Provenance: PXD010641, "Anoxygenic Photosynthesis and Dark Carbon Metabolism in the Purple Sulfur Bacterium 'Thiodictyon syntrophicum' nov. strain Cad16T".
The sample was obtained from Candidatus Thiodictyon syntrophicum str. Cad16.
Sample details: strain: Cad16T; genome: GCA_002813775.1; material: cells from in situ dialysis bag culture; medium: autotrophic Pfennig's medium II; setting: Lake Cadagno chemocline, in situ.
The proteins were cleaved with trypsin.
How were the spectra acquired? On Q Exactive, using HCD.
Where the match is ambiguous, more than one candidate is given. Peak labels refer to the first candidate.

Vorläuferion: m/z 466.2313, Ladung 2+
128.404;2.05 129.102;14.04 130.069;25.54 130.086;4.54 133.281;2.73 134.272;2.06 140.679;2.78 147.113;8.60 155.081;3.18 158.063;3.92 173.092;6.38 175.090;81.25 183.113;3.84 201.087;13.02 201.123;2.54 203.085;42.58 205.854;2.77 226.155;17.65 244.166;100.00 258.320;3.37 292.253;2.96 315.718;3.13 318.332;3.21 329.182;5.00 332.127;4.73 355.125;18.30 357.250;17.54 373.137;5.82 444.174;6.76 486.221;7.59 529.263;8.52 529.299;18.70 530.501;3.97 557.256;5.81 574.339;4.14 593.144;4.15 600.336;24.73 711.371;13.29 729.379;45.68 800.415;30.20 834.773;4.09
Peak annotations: 147.11 is y1; 244.17 is y2; 357.25 is y3; 529.30 is y5; 600.34 is y6; 729.38 is y7; 800.42 is y8; 203.09 is b2; 332.13 is b3; 129.10 is y1-H2O; 130.09 is y1-NH3; 226.16 is y2-H2O; 711.37 is y7-H2O; 175.09 is a2; 173.09 is int AE-CO; 201.09 is int AE; 373.14 is int EAGD
Candidate: MAEAGDIPK
P(correct): 99%
PTMs: none
Monoisotopic mass: 930.4481 Da
Mass error: -0.0 ppm
Backbone bonds with an ion: 7 of 8
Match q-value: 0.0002
Organism: Candidatus Thiodictyon
Observed mass: 930.448 Da
Order not fixed by the main ion series: G5-D6